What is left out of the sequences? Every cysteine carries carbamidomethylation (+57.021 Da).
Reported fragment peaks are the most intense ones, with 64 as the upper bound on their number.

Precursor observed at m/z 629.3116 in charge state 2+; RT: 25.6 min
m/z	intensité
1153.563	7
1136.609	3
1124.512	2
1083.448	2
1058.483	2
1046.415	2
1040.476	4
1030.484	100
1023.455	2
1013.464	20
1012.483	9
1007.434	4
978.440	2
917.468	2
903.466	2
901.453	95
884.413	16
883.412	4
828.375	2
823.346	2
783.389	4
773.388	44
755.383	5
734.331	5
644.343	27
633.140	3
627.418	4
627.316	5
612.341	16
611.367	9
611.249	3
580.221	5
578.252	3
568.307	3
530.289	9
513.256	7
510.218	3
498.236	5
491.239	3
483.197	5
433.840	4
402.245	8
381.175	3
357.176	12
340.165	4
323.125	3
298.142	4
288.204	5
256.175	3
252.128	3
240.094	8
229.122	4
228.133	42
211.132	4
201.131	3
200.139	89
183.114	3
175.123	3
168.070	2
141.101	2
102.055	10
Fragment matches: 288.204 -> y2+; 402.245 -> y3+; 644.343 -> y5+; 773.388 -> y6+; 901.453 -> y7+; 1030.484 -> y8+; 228.133 -> b2+; 357.176 -> b3+; 627.316 -> y5-NH3+; 755.383 -> y6-H2O+; 884.413 -> y7-NH3+; 1012.483 -> y8-H2O+; 1013.464 -> y8-NH3+; 200.139 -> a2+; 102.055 -> Imm-E
First choice: NLEQENQNLR (confident, 99%)
Modifications: none
Formula: C50H84N18O20
Mass error: -1.8 ppm
Share of listed intensity explained: 73%
Protein's organism: Homo sapiens
Order taken from the database: N1-L2, N6-Q7, L9-R10

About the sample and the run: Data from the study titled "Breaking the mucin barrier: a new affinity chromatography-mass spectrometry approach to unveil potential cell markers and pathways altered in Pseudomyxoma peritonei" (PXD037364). Organisms in this study: Homo sapiens and Trypanosoma cruzi cruzi. The enzyme used for digestion was trypsin. The mass spectrometer was TripleTOF 6600.